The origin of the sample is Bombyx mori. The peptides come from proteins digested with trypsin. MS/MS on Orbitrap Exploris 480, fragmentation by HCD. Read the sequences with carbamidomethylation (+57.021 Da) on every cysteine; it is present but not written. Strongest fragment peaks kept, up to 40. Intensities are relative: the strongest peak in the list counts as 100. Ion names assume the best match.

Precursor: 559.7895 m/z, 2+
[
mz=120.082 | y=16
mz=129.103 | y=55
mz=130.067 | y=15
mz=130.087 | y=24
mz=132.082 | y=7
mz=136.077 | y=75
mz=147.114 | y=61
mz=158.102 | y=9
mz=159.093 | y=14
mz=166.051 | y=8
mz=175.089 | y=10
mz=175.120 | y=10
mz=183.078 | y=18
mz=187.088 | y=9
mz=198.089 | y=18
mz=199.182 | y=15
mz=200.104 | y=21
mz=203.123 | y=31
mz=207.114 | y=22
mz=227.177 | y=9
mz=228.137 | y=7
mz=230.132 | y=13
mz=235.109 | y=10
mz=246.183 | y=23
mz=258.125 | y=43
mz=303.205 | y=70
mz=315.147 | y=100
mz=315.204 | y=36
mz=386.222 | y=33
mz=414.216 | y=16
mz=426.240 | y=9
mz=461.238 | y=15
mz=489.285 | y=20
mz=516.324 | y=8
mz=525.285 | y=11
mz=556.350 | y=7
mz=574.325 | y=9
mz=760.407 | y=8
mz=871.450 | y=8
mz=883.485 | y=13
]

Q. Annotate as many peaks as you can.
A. y1 (147.114); y4 (461.238); y5 (574.325); y6 (760.407); y1-H2O (129.103); y1-NH3 (130.087); a2 (203.123); immonium W (159.093)

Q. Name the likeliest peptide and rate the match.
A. MVQWIANEK [secure]

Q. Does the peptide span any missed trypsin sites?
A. No, none.

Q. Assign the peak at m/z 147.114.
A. m/z: 147.114 | Ion: y1 | Description: the last residue (K), charge 1+